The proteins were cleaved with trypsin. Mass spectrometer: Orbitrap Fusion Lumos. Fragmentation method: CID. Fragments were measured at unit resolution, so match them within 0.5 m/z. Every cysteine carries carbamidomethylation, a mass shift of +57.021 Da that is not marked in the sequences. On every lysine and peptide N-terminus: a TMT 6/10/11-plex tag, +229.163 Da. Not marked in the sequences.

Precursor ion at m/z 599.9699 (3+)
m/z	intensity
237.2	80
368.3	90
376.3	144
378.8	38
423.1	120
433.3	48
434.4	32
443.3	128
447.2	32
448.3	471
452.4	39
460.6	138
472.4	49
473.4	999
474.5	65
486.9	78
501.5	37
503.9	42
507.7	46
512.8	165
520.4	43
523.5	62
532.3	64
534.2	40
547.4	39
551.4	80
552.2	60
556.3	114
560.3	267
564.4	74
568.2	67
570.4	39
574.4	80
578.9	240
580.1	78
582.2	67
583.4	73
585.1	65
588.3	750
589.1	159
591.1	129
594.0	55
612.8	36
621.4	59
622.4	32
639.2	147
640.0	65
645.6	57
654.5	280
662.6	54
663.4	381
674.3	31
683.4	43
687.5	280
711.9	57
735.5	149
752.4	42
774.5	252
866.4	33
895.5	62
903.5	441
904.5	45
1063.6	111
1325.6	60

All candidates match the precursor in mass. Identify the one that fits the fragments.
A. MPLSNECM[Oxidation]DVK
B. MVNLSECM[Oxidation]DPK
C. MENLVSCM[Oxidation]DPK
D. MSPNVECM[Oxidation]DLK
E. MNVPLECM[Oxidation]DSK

Answer: B

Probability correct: 99%
Peak assignments: 237.2 y2++; 368.3 y4++; 376.3 y1; 378.8 b5-H2O++; 443.3 b6-H2O++ or b2-NH3; 448.3 y5++; 452.4 b6++; 473.4 y2; 474.5 y2 iso1; 512.8 y6++; 532.3 b7++; 547.4 y7-H2O++; 556.3 y7++ or b3-H2O; 570.4 y3-H2O; 574.4 b3; 588.3 y3; 589.1 y3 iso1; 612.8 y8++; 654.5 b9-H2O++; 663.4 b9++; 687.5 b4; 711.9 b10++; 735.5 y4; 774.5 b5; 895.5 y5; 903.5 b6; 904.5 b6 iso1; 1063.6 b7; 1325.6 b9